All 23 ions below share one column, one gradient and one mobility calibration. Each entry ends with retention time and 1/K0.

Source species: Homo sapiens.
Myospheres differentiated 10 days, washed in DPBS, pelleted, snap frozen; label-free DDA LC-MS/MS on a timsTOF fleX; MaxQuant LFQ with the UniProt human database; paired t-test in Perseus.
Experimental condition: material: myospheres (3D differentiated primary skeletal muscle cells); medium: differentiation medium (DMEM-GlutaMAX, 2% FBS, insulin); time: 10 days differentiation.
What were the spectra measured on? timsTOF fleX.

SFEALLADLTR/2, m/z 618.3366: 41.6 min, 1/K0 0.940
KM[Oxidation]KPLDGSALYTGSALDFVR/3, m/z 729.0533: 29.7 min, 1/K0 0.900
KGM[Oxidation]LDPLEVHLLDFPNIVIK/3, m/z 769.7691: 38.9 min, 1/K0 0.993
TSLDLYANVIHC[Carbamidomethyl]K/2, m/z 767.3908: 27.3 min, 1/K0 1.057
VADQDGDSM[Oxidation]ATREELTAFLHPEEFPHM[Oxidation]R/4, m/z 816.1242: 30.9 min, 1/K0 0.991
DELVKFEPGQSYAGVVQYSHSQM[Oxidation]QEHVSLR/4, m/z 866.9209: 27.6 min, 1/K0 1.060
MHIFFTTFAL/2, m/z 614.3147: 41.9 min, 1/K0 0.915
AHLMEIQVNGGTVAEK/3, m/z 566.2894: 23.1 min, 1/K0 0.863
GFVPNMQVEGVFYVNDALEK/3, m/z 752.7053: 38.8 min, 1/K0 0.976
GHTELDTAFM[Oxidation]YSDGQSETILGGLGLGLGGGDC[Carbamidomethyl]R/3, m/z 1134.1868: 38.6 min, 1/K0 1.066
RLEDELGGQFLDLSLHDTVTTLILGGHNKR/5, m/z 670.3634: 39.5 min, 1/K0 0.903
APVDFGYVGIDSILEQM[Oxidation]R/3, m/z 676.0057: 39.6 min, 1/K0 0.922
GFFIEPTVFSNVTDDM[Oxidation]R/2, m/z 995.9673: 38.4 min, 1/K0 1.174
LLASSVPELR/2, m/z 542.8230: 22.7 min, 1/K0 0.860
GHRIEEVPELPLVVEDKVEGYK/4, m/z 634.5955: 30.1 min, 1/K0 0.912
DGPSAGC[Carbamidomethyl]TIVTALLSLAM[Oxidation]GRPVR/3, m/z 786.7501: 42.1 min, 1/K0 1.000
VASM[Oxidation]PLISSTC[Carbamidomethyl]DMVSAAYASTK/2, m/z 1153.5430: 33.5 min, 1/K0 1.246
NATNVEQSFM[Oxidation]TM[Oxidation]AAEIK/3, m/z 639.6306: 26.4 min, 1/K0 0.875
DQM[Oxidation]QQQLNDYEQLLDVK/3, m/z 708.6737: 34.7 min, 1/K0 0.906
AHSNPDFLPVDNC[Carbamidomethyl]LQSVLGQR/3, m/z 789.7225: 34.8 min, 1/K0 0.897
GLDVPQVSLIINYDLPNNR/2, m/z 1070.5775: 39.9 min, 1/K0 1.206
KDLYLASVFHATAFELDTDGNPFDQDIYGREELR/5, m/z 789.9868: 38.8 min, 1/K0 0.995
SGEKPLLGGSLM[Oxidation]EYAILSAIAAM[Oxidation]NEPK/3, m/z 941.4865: 40.2 min, 1/K0 1.130